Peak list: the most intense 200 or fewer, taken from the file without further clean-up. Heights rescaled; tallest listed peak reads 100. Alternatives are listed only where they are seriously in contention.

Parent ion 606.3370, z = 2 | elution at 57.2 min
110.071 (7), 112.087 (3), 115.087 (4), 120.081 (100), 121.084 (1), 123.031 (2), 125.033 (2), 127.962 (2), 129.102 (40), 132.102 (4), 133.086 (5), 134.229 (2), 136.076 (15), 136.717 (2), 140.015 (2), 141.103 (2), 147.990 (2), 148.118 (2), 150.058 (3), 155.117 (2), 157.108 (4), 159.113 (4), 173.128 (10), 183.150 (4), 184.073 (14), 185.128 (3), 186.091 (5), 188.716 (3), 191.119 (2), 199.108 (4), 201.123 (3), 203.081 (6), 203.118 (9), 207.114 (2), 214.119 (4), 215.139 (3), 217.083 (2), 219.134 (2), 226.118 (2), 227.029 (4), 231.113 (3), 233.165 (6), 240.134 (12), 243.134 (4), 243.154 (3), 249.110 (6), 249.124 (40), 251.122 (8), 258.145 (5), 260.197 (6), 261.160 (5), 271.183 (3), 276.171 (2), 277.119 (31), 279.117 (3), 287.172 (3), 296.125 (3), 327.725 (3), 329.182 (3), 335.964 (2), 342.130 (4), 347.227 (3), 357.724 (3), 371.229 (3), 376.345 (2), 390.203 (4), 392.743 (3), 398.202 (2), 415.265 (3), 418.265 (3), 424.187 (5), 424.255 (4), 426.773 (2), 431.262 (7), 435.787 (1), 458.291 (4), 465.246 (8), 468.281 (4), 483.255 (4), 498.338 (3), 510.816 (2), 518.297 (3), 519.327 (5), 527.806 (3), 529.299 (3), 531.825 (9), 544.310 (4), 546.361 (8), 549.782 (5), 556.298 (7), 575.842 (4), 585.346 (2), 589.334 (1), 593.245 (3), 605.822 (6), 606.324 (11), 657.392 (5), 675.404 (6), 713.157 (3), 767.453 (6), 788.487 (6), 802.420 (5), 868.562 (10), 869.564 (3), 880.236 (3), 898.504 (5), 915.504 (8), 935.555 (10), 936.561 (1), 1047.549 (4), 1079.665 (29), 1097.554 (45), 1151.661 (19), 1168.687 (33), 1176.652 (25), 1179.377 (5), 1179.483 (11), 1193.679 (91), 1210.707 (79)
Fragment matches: y1 (132.10) | y2 (260.20) | y3 (347.23) | y4 (418.27) | y5 (546.36) | y6 (675.40) | y7 (788.49) | y8 (935.56) | y8^2+ (468.28) | b2 (277.12) | b3 (424.19) | y6-H2O (657.39) | a2 (249.12) | int KAS (287.17) | int EKA (329.18) | int LEK (371.23) | int EFL (390.20) | int KASK (415.27) | int FLEK (518.30) | Imm-F (120.08) | Imm-F M+1 (121.08) | y8 M+1 (936.56)
Best candidate: FEFLEKASKL
Assignment confidence: 0.99
Chemical formula: C58H90N12O16
Calculated mass: 1210.6598 Da
Backbone bonds with an ion: 8 of 9
Organism: Homo sapiens
Measured neutral mass: 1210.659 Da
Order not fixed by the main ion series: F1-E2

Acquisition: The sample was obtained from Homo sapiens. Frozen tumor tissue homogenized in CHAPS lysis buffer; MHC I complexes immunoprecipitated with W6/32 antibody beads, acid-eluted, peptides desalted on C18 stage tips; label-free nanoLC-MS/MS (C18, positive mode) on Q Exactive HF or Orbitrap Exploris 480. Take into account that no protease digestion was applied to these peptides.